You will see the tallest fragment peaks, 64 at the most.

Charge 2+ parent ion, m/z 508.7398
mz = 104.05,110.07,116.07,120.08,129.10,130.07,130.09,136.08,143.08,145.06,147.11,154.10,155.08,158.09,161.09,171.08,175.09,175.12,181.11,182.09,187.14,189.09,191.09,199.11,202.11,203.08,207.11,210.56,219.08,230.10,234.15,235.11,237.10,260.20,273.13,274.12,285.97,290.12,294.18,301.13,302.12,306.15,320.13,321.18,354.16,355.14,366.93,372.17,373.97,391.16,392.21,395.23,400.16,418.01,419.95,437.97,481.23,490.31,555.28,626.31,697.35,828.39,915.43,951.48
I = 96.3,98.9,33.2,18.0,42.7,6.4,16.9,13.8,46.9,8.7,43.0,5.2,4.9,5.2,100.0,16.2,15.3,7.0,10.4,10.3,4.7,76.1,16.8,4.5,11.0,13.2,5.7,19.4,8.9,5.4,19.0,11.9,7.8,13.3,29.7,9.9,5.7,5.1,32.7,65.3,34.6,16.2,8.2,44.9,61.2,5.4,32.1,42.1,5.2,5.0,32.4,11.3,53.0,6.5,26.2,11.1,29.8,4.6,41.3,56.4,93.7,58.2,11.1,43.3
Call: TSMAAYASSK
Estimated confidence: confident
Modified residues: none | Elemental formula: C42H69N11O16S | Precursor mass error: +0.6 ppm | Matched intensity: 56% | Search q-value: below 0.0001 | Organism: Bacillus subtilis | Precursor neutral mass: 1015.465 Da | Order taken from the database: none
Ion assignments: y1 at 147.11 | y2 at 234.15 | y3 at 321.18 | y4 at 392.21 | y5 at 555.28 | y6 at 626.31 | y7 at 697.35 | y8 at 828.39 | y9 at 915.43 | b2 at 189.09 | b3 at 320.13 | b4 at 391.16 | y1-H2O at 129.10 | y1-NH3 at 130.09 | b2-H2O at 171.08 | b3-H2O at 302.12 | a2 at 161.09 | AA internal at 143.08 | MA-CO internal at 175.09 | SM-CO internal at 191.09 | MA internal at 203.08 | AY-CO internal at 207.11 | SM internal at 219.08 | AY internal at 235.11 | MAA internal at 274.12 | SMA internal at 290.12 | AAY internal at 306.15 | imm M at 104.05 | imm Y at 136.08

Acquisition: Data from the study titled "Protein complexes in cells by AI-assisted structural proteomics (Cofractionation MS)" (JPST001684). The sample originates from Bacillus subtilis subsp. subtilis str. 168. Conditions of this sample: strain: 168. Proteolysis was carried out with trypsin. Data acquired on Q Exactive.